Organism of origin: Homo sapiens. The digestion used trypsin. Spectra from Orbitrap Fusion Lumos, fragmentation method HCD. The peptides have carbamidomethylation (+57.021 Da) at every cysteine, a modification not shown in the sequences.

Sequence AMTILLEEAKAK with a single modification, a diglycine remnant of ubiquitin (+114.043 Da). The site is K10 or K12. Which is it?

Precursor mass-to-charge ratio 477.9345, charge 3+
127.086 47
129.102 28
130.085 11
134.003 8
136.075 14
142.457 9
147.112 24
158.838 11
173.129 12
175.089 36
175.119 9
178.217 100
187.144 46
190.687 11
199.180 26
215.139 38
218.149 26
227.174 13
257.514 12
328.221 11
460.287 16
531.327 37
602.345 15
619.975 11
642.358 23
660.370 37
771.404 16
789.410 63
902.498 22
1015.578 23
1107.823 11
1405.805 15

AMTILLEEAK[GG]AK, modified at K10. Agreement with y1 at 147.112 and y2 at 218.149 is found for K10 but not for K12.

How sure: 0.99
Labelled peaks:
| m/z | ion |
|---|---|
| 789.410 | y6 |
| 187.144 | int(TI-CO) |
| 215.139 | int(TI) |
| 531.327 | y4 |
| 660.370 | y5 |
| 175.089 | a2 |
| 129.102 | y1-H2O |
| 218.149 | y2 |
| 199.180 | int(IL-CO) |
| 147.112 | y1 |
| 642.358 | y5-H2O |
| 1015.578 | y8 |
| 902.498 | y7 |
| 460.287 | y3 |
| 771.404 | y6-H2O |
| 227.174 | int(IL) |
| 328.221 | int(TIL) |
| 130.085 | y1-NH3 |